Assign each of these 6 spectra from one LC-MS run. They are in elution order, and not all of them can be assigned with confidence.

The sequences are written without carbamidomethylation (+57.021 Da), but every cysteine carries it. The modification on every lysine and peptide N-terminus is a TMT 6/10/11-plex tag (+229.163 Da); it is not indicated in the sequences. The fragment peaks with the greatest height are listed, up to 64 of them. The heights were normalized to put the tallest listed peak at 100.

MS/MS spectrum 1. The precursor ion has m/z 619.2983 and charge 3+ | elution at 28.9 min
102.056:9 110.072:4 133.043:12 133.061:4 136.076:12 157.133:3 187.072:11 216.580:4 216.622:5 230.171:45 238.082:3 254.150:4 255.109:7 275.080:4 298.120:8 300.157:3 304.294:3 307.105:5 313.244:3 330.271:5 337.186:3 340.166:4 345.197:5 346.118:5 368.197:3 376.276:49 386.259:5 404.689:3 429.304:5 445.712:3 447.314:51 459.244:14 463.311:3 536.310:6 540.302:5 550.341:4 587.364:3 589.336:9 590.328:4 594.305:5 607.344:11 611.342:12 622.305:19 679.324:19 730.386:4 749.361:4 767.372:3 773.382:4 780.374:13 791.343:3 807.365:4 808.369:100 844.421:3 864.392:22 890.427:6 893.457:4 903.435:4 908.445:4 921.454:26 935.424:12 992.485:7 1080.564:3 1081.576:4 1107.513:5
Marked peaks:
y1 +K: 376.276
y2 +A: 447.314
y3 +C: 607.344
y4 +C: 767.372
y5 +D[-18.0106]: 864.392
y6 +A: 935.424
b1 +D: 345.197
b2 +N: 459.244
b3 +Y: 622.305
b4 +G: 679.324
b5 +E: 808.369
b6 +L: 921.454
b7 +A: 992.485
y2-H2O: 429.304
y3-H2O: 589.336
y4-H2O: 749.361
b5-NH3: 791.343
b6-H2O: 903.435
a3: 594.305
a5: 780.374
a6: 893.457
int GE: 187.072
int GEL: 300.157
immonium E: 102.056
immonium C(cam): 133.043
immonium Y: 136.076
whole tag: 230.171
Candidate: DNYGELAD[-18.0106]CCAK
Assignment confidence: good, 90%
Explained intensity: 75%
Bond coverage: 11 of 11
Residues the ladder does not order: none

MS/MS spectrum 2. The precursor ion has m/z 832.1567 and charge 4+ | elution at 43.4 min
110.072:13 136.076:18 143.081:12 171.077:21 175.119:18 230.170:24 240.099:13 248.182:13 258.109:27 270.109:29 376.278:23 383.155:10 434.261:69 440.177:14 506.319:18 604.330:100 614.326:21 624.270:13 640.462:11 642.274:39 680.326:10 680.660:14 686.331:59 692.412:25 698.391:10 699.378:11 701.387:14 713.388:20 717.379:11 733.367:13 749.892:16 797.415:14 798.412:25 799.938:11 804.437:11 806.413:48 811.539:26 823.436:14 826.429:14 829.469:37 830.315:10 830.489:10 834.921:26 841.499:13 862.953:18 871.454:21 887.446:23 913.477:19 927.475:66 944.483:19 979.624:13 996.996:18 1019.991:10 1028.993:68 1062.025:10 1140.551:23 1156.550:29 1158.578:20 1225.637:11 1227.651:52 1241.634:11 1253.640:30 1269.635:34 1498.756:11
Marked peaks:
y1 +R: 175.119
y6: 692.412
y7 +H: 829.469
y11: 1227.651
y11^2: 614.326
y14 +P[+15.9949]GT: 1498.756
y14^2: 749.892
y15^2 +P[+15.9949]: 806.413
y16^2 +G: 834.921
y20^2: 1028.993
y20^3: 686.331
b2 +GF: 434.261
b4 +P[+15.9949]G: 604.330
b5 +P[+15.9949]: 717.379
b7 +P[+15.9949]G: 887.446
b10 +PDG: 1156.550
b11 +L: 1269.635
y8-NH3: 927.475
y20-H2O^2: 1019.991
a11: 1241.634
int P[+15.9949]G-CO: 143.081
int P[+15.9949]G: 171.077
int P[+15.9949]GS-H2O: 240.099
int P[+15.9949]GS: 258.109
int GPD: 270.109
int P[+15.9949]GPD: 383.155
int P[+15.9949]GPDG: 440.177
immonium H: 110.072
whole tag: 230.170
Candidate: GFP[+15.9949]GP[+15.9949]P[+15.9949]GPDGLP[+15.9949]GSMGP[+15.9949]P[+15.9949]GTPSVDHGFLVTR
Assignment confidence: speculative, 20%
Competing matches: GFP[+15.9949]GPP[+15.9949]GP[+15.9949]DGLP[+15.9949]GSMGP[+15.9949]P[+15.9949]GTPSVDHGFLVTR (speculative, 10%); anything else (fair, 70%)

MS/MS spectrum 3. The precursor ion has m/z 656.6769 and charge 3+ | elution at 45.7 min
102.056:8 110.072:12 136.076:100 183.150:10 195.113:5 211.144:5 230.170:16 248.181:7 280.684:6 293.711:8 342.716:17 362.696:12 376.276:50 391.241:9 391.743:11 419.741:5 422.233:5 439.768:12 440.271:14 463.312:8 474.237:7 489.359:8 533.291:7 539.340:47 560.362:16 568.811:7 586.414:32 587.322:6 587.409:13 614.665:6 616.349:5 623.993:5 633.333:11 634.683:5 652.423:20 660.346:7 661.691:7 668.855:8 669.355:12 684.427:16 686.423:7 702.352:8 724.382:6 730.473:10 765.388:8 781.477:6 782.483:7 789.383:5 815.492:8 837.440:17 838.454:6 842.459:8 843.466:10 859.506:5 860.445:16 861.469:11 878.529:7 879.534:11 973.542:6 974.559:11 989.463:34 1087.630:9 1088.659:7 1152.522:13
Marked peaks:
y1 +K: 376.276
y2 +Y: 539.340
y3 +L: 652.423
y4 +Y: 815.492
y8^2: 633.333
b2 +ED: 474.237
b3 +I: 587.322
b4 +D: 702.352
b5 +S: 789.383
b7 +AE: 989.463
b8 +Y: 1152.522
immonium E: 102.056
immonium Y: 136.076
whole tag: 230.170
Candidate: EDIDSAEYYLYK with an M+1 precursor
Assignment confidence: firm, 99%
Explained intensity: 42%
Bond coverage: 9 of 11
Residues the ladder does not order: E1-D2, A6-E7

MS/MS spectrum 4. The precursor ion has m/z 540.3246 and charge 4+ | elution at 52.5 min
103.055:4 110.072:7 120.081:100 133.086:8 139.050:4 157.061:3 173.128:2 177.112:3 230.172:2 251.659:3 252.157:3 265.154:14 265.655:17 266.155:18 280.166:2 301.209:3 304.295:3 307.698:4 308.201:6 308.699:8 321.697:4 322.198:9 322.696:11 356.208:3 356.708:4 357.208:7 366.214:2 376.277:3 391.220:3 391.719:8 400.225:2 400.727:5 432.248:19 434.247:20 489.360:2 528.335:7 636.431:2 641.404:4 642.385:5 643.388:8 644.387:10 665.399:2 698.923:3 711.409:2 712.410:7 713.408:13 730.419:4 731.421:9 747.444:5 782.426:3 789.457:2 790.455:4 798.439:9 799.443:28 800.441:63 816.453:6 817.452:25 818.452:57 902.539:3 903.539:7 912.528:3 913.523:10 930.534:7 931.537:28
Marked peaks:
y1 +K: 376.277
y2 +L: 489.360
y3 +F: 636.431
y11^2: 698.923
y12^2 +P: 747.444
b1 +A: 301.209
b3 +VQ: 528.335
b4 +H: 665.399
immonium H: 110.072
immonium F: 120.081
whole tag: 230.172
Candidate: AVQHPDGLAVLGIFLK plus a sodium ion in place of a proton (+21.982 Da), site not determined
Assignment confidence: speculative, 35%
Competing matches: anything else (fair, 65%)

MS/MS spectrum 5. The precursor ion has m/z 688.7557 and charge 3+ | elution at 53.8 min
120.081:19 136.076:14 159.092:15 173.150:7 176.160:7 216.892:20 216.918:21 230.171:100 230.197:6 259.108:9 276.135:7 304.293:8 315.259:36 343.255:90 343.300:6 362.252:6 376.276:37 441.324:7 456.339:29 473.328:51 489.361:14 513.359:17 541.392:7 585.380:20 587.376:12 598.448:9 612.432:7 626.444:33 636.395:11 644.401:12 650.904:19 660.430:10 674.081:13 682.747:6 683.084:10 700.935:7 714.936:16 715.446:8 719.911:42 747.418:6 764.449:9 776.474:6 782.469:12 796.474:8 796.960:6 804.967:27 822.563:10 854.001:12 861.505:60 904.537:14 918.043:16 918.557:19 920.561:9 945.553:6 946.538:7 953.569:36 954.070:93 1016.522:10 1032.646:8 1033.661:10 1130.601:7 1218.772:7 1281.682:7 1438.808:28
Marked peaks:
y1 +K: 376.276
y2 +P: 473.328
y3 +Y: 636.395
y4 +Q: 764.449
y6 +TE[+21.9819]: 1016.522
y10: 1438.808
y10^2: 719.911
y12^2 +GI: 804.967
y13^2 +L: 861.505
b1 +I: 343.255
b2 +L: 456.339
b3 +G: 513.359
b4 +I: 626.444
b6 +PV: 822.563
y4-NH3: 747.418
a1: 315.259
a4: 598.448
p-H2O^3: 682.747
p-NH3^3: 683.084
immonium Y: 136.076
whole tag: 230.171
Candidate: ILGIPVIITEQYPK plus a sodium ion in place of a proton (+21.982 Da), site not determined
Assignment confidence: good, 90%

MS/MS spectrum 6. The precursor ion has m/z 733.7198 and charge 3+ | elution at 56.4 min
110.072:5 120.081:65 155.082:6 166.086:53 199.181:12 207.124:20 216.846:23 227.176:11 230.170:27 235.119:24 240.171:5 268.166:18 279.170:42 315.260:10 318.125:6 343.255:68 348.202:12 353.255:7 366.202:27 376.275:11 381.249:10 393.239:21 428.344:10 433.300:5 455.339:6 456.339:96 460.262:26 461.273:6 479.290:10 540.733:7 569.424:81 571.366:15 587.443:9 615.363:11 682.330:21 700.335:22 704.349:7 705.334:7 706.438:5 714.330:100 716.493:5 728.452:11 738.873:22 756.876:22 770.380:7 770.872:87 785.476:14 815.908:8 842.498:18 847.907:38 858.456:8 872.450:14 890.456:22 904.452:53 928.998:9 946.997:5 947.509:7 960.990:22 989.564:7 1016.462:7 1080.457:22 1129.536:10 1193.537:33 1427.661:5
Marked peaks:
y1 +F: 166.086
y2 +L: 279.170
b2 +TQ[+0.9840]: 460.262
b4 +PM[+15.9949]: 704.349
b7 +TCD: 1080.457
b8 +L: 1193.537
b10 +PH: 1427.661
b10^2: 714.330
b11^2 +L: 770.872
b13^2 +PG: 847.907
b14^2 +L: 904.452
b15^2 +L: 960.990
b7-CH4SO: 1016.462
b8-CH4SO: 1129.536
int PG: 155.082
int LL-CO: 199.181
int PH-CO: 207.124
int LL: 227.176
int PH: 235.119
int LPG: 268.166
int LPH: 348.202
int LPGL: 381.249
int PHLPGL: 615.363
immonium H: 110.072
immonium F: 120.081
whole tag: 230.170
Candidate: TQ[+0.9840]PM[+15.9949]TCDLPHLPGLLLF
Assignment confidence: good, 95%
Competing matches: TQ[+0.9840]P[+15.9949]MTCDLPHLPGLLLF (speculative, 5%)
Explained intensity: 53%
Bond coverage: 10 of 16
Residues the ladder does not order: T1-Q2, P3-M4, T5-D7, P9-H10, P12-G13

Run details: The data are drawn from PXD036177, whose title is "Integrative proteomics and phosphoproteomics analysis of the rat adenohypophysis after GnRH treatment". Sample origin: Rattus norvegicus. Sample details: material: adenohypophysis; multiplexed conditions: negative control and GnRH (gonadorelin) treated. Enzymatic digestion was performed using trypsin. Data were collected with HCD fragmentation on Q Exactive HF.